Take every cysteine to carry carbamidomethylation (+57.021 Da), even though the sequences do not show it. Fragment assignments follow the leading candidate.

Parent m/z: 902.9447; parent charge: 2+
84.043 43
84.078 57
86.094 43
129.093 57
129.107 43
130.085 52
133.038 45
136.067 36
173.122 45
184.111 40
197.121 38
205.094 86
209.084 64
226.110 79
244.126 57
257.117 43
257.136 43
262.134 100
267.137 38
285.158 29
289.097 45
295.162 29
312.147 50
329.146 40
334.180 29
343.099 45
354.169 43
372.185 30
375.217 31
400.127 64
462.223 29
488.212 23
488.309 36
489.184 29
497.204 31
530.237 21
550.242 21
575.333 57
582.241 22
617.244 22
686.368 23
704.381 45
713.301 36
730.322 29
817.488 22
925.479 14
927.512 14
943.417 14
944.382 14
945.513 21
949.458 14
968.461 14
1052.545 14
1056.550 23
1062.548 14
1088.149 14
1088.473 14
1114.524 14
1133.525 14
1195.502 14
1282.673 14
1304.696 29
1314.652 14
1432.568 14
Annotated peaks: 262.13 -> y2 | 375.22 -> y3 | 488.31 -> y4 | 575.33 -> y5 | 704.38 -> y6 | 945.51 -> y8 | 244.13 -> b2 | 372.19 -> b3 | 130.09 -> y1-NH3 | 686.37 -> y6-H2O | 927.51 -> y8-H2O | 1056.55 -> y9-NH3 | 354.17 -> b3-H2O | 84.04 -> imm. E-H2O | 86.09 -> imm. L/I
Proposed sequence: DKQEACQQIESLLDK
Certainty: 99%
Mods: only the fixed ones | Elemental formula: C74H125N21O29S | Mass error: +4.2 ppm | Explained intensity: 28% | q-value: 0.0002 | Protein's organism: Bacillus subtilis | Order not fixed by the main ion series: D1-K2, E4-Q7, Q8-I9, D14-K15

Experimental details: Species of origin: Bacillus subtilis. The protein sample was treated with trypsin for digestion. Instrument: TripleTOF 5600.